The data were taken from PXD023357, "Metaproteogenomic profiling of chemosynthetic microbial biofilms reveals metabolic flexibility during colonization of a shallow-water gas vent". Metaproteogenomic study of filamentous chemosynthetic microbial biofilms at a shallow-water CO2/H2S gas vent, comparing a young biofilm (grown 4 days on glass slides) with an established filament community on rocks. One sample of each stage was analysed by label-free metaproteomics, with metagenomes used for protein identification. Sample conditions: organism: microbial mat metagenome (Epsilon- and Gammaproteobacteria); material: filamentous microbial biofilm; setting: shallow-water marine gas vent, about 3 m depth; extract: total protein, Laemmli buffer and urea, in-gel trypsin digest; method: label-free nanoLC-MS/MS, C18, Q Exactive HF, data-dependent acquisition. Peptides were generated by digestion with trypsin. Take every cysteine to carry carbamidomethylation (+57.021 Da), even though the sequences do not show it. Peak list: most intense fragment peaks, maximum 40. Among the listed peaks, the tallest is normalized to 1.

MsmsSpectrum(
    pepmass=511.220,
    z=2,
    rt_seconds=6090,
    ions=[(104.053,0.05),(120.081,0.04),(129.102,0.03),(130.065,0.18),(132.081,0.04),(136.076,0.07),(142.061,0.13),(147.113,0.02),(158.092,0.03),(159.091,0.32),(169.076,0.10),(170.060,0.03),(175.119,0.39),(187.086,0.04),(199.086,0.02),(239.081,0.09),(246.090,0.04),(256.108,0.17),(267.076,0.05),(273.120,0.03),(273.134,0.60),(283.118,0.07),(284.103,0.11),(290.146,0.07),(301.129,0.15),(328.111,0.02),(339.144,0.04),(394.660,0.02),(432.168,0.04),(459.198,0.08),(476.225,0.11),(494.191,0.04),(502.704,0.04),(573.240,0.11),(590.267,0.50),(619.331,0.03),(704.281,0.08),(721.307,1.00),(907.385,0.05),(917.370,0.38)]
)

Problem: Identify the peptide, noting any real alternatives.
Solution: NWMNWDR
P(correct): 99%

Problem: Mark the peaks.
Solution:
- 175.119: y1
- 290.146: y2
- 476.225: y3
- 590.267: y4
- 721.307: y5
- 907.385: y6
- 301.129: b2
- 432.168: b3
- 158.092: y1-NH3
- 273.120: y2-NH3
- 459.198: y3-NH3
- 573.240: y4-NH3
- 704.281: y5-NH3
- 283.118: b2-H2O
- 284.103: b2-NH3
- 273.134: a2
- 502.704: precursor-NH3^2
- 246.090: internal MN
- 104.053: imm(M)
- 159.091: imm(W)

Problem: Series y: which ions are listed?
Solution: y1, y2, y3, y4, y5 and y6.

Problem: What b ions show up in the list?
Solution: b2 and b3.

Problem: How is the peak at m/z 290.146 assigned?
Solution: The peak at m/z 290.146 comes from y2, that is, the last 2 residues (DR), charge 1+.